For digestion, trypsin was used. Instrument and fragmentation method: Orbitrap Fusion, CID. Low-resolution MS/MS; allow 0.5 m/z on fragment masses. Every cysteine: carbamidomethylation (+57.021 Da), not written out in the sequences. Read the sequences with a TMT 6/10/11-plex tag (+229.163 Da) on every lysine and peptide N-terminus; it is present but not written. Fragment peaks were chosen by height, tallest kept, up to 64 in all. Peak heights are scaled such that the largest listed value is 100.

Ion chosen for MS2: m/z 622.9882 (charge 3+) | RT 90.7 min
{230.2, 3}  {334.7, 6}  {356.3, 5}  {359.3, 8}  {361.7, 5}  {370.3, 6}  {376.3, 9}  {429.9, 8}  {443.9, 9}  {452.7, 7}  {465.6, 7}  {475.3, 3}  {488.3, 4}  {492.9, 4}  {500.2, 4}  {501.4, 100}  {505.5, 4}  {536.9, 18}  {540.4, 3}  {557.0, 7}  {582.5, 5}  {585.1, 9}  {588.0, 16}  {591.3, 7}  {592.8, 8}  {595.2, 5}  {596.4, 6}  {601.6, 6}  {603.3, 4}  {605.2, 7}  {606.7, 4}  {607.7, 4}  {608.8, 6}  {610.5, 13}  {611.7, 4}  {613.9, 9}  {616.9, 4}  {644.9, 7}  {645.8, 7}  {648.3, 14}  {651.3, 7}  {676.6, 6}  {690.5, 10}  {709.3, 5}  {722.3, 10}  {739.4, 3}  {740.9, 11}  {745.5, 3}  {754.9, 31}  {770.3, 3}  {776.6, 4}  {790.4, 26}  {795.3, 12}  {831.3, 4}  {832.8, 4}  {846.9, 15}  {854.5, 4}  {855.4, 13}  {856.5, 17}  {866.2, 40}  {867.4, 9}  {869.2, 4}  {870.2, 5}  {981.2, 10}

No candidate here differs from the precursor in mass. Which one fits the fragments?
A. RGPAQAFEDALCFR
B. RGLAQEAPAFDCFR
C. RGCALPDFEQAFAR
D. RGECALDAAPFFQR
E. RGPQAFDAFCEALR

Select E (RGPQAFDAFCEALR). b and y ions that find a matching peak: 8 for A, 3 for B, 5 for C, 4 for D and 19 for E.

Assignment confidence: 0.99
Peak labels: y3 +ALR (359.3); y4 +E (488.3); y5 +C (648.3); y6 +F (795.3); y7 +A (866.2); y8 +D (981.2); b3 +RGP (540.4); b5 +QA (739.4); b6²⁺ +F (443.9); b7²⁺ +D (501.4); b8²⁺ +A (536.9); b9²⁺ +F (610.5); b10²⁺ +C (690.5); b11²⁺ +E (754.9); b12²⁺ +A (790.4); b13²⁺ +L (846.9); b4-NH3 (651.3); b5-NH3 (722.3); y7 iso1 (867.4)